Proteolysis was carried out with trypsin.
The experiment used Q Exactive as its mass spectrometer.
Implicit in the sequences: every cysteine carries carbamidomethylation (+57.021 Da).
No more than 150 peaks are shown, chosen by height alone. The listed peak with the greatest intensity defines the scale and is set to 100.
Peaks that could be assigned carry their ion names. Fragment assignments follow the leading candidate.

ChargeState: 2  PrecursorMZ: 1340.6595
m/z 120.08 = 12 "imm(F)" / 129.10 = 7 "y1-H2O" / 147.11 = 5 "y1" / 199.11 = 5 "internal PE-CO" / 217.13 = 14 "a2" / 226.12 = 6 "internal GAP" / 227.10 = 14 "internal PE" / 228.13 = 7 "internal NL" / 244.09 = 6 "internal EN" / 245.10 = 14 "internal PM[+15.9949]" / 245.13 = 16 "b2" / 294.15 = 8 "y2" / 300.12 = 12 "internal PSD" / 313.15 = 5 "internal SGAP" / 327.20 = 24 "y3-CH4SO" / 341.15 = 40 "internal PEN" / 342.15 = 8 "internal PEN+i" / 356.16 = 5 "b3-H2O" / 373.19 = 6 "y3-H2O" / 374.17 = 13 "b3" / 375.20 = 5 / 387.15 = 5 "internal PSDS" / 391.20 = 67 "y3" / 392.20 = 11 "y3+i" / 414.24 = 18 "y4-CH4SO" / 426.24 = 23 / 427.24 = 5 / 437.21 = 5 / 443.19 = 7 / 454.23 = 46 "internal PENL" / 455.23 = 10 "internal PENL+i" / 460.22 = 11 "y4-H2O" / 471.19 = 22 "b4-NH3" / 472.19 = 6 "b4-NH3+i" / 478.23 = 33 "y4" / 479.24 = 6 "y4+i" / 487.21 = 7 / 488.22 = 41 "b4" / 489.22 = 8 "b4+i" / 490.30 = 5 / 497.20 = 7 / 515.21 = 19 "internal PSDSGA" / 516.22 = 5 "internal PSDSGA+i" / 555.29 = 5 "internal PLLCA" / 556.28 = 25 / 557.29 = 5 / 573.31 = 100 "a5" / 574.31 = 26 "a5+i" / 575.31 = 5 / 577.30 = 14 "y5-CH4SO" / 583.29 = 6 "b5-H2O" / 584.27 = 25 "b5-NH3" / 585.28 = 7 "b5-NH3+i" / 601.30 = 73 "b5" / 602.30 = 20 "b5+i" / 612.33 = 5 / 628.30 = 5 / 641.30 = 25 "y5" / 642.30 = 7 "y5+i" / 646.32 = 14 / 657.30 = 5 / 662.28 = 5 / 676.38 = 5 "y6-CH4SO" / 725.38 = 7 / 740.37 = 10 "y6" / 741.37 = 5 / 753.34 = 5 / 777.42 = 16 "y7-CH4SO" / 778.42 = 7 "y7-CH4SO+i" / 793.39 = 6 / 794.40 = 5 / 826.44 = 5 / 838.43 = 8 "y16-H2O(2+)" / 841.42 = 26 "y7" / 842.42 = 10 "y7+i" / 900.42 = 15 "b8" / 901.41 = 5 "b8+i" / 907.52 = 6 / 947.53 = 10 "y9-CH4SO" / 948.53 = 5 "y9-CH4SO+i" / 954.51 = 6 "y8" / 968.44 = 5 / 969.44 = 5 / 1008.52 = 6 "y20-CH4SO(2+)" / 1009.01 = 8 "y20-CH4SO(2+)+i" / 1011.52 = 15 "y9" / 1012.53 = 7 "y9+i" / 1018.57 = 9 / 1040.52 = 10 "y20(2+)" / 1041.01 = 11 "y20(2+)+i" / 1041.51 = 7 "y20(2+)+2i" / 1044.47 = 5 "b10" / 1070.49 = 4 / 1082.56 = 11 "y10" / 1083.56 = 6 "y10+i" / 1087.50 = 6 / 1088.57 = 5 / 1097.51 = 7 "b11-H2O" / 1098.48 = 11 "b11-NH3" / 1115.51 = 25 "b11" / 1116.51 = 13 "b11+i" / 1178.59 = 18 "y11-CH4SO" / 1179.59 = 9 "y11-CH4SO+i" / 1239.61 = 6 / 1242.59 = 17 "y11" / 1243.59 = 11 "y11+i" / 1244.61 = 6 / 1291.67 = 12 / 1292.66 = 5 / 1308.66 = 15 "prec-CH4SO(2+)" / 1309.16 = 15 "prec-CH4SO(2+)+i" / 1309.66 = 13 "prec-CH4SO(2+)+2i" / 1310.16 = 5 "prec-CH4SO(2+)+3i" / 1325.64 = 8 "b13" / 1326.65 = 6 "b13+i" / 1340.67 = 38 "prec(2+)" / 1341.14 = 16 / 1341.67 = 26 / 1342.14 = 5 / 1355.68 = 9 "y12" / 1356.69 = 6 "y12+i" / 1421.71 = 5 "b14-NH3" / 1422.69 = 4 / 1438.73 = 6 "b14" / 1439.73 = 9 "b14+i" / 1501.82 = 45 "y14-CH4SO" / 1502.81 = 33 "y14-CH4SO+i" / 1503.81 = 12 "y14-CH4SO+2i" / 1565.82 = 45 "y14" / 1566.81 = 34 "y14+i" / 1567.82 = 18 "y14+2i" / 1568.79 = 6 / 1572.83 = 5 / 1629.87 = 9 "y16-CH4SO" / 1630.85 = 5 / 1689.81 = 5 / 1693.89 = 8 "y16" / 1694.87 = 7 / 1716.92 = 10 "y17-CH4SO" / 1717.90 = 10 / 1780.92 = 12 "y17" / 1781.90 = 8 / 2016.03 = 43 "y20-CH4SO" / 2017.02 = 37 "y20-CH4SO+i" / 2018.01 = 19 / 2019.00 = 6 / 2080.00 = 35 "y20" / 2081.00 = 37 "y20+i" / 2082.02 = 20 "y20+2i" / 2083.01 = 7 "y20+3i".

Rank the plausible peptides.
FPENLPSDSGAPLLCAGITVYSPM[+15.9949]K
Conf.: 99%

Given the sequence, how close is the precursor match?
m/z (calc) = 1340.6535; error = +4.5 ppm.

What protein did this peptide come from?
Probable cinnamyl alcohol dehydrogenase 9 (CAD9, P42734), residues 152 to 176.

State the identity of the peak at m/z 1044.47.
mz=1044.47; ion=b10; description=the first 10 residues (FPENLPSDSG), charge 1+

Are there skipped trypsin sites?
Zero missed sites.